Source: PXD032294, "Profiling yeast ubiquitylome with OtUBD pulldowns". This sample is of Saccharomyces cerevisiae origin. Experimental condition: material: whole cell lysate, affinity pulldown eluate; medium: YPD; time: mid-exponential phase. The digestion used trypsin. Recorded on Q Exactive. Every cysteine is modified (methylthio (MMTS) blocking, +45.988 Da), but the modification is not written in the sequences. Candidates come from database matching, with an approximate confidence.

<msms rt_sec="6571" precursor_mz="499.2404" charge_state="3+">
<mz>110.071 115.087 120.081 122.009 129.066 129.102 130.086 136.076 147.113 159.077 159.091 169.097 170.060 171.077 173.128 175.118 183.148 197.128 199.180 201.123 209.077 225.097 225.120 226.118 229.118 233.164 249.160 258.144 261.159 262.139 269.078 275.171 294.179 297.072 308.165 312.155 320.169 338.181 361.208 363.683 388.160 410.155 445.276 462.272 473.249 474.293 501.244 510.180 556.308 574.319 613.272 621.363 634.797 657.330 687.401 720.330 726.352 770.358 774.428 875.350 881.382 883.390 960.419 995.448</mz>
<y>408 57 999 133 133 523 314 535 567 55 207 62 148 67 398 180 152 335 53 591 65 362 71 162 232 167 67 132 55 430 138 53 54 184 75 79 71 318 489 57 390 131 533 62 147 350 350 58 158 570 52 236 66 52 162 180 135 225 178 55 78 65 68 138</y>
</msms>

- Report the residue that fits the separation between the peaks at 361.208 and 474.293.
  The distance between the peaks is 113.085, which fits the residue mass of leucine or isoleucine (L/I), 113.084.

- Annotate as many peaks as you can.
  y1 at 147.113 | y2 at 262.139 | y3 at 361.208 | y4 at 474.293 | y5 at 621.363 | y6 at 770.358 | b2 at 201.123 | b3 at 338.181 | b4 at 501.244 | b6 at 726.352 | b6++ at 363.683 | b7 at 875.350 | y1-H2O at 129.102 | y1-NH3 at 130.086 | y7-NH3 at 881.382 | b3-H2O at 320.169 | a2 at 173.128 | a4 at 473.249 | int. SH at 225.097 | int. PQ at 226.118 | int. FI-CO at 233.164 | int. FI at 261.159 | int. CF-CO at 269.078 | int. CF at 297.072 | int. SHY at 388.160 | int. CFI at 410.155 | Imm-H at 110.071 | Imm-F at 120.081 | Imm-Y at 136.076

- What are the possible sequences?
  ISHYPQCFIVDK
Match probability: 99%
Competing matches: none found

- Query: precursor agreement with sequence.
  Expected m/z 499.2406; deviation -0.4 ppm.

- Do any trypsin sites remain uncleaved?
  There are none.

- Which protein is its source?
  tRNA (guanine-N(7)-)-methyltransferase non-catalytic subunit TRM82 (TRM82, Q03774), residues 224 to 235.

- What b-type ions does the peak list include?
  b2, b3, b4, b6 and b7.